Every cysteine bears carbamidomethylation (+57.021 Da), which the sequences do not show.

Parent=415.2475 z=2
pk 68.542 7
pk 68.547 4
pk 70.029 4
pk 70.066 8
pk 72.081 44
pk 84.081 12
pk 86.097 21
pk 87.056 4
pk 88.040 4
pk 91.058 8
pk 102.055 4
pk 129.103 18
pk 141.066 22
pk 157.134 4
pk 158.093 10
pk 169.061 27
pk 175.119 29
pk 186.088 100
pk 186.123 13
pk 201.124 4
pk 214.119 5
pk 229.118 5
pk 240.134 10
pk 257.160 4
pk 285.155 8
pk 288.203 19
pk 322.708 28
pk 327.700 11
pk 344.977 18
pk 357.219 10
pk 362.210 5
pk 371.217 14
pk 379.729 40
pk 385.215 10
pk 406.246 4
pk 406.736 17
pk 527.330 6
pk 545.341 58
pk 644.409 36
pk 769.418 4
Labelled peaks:
ion	m/z
y1 +R	175.119
y2 +L	288.203
y4 +EK	545.341
y5 +V	644.409
y5^2	322.708
y6^2 +N	379.729
b2 +AN	186.088
b3 +V	285.155
y4-H2O	527.330
y6-NH3^2	371.217
b2-NH3	169.061
a2	158.093
a3	257.160
precursor-H2O^2	406.246
precursor-NH3^2	406.736
NV-CO internal	186.123
VE-CO internal	201.124
NV internal	214.119
VE internal	229.118
imm V	72.081
imm K-NH3	84.081
imm L/I	86.097
imm N	87.056
imm E	102.055
Interpretation: ANVEKLR
Confidence: 0.99
Next best: none
Elemental formula: C35H64N12O11 | Theoretical neutral mass: 828.4818 Da | Precursor mass error: -1.6 ppm | Matched intensity: 78% | Bonds covered: 5 of 6 | From protein: ATP synthase subunit alpha (atpA, P63675) | Residues: 207-213 | Organism: Staphylococcus aureus

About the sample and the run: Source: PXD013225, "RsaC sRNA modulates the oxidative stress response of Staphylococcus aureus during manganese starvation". This sample is of Staphylococcus aureus origin. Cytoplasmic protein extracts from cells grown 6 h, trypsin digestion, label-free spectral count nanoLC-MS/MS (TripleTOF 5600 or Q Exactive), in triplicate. Conditions of this sample: material: cytoplasmic proteins; method: label-free nanoLC-MS/MS. Digested with trypsin.